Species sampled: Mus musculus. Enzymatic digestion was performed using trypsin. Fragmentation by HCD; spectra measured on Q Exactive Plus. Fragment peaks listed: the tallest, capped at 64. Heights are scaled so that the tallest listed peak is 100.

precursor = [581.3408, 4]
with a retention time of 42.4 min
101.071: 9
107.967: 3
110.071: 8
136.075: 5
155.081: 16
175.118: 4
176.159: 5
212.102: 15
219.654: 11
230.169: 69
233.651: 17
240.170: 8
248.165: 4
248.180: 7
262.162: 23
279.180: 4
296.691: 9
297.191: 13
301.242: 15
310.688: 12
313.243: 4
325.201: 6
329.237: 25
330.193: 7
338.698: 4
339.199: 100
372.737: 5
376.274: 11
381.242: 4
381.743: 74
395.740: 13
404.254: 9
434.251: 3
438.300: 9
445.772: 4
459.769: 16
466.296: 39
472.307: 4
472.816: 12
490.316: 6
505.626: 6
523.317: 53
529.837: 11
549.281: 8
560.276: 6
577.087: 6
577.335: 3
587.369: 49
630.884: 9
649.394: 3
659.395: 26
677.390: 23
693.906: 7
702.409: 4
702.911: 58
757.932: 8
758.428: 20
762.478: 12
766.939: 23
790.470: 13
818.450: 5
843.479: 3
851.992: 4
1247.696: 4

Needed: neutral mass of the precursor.
It is 2321.334 Da, since (m/z − 1.00728) × 4 gives that value.

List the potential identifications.
- [TMT6plex]-VHGPGIQSGTTNK[TMT6plex]PNK[TMT6plex] (prob. 99%)

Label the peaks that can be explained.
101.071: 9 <immonium Q>
107.967: 3 <n/a>
110.071: 8 <immonium H>
136.075: 5 <n/a>
155.081: 16 <internal GP>
175.118: 4 <n/a>
176.159: 5 <n/a>
212.102: 15 <internal PN>
219.654: 11 <n/a>
230.169: 69 <cleaved tag>
233.651: 17 <b2++>
240.170: 8 <n/a>
248.165: 4 <n/a>
248.180: 7 <n/a>
262.162: 23 <b3++>
279.180: 4 <n/a>
296.691: 9 <n/a>
297.191: 13 <n/a>
301.242: 15 <a1+>
310.688: 12 <b4++>
313.243: 4 <n/a>
325.201: 6 <n/a>
329.237: 25 <b1+>
330.193: 7 <b5-H2O++>
338.698: 4 <n/a>
339.199: 100 <b5++>
372.737: 5 <n/a>
376.274: 11 <y1+>
381.242: 4 <n/a>
381.743: 74 <n/a>
395.740: 13 <b6++>
404.254: 9 <n/a>
434.251: 3 <n/a>
438.300: 9 <a2+>
445.772: 4 <n/a>
459.769: 16 <b7++>
466.296: 39 <b2+>
472.307: 4 <y2-H2O+>
472.816: 12 <y4++>
490.316: 6 <y2+>
505.626: 6 <n/a>
523.317: 53 <b3+>
529.837: 11 <y5++>
549.281: 8 <n/a>
560.276: 6 <n/a>
577.087: 6 <p-NH3++++>
577.335: 3 <p-NH3++++ 13C>
587.369: 49 <y3+>
630.884: 9 <y7++>
649.394: 3 <a5+>
659.395: 26 <y8++>
677.390: 23 <b5+>
693.906: 7 <y9-H2O++>
702.409: 4 <n/a>
702.911: 58 <y9++>
757.932: 8 <y10-H2O++>
758.428: 20 <y10-NH3++>
762.478: 12 <a6+>
766.939: 23 <y10++>
790.470: 13 <b6+>
818.450: 5 <n/a>
843.479: 3 <y12-NH3++>
851.992: 4 <y12++>
1247.696: 4 <n/a>

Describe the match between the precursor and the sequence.
A theoretical m/z of 581.3429 puts the error at -3.6 ppm.

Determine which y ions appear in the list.
y1, y2, y3, y4, y5, y7, y8, y9, y10 and y12.

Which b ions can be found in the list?
b1, b2, b3, b4, b5, b6 and b7.

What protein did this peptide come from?
Filamin-A (Flna, Q8BTM8), residues 1360 to 1375.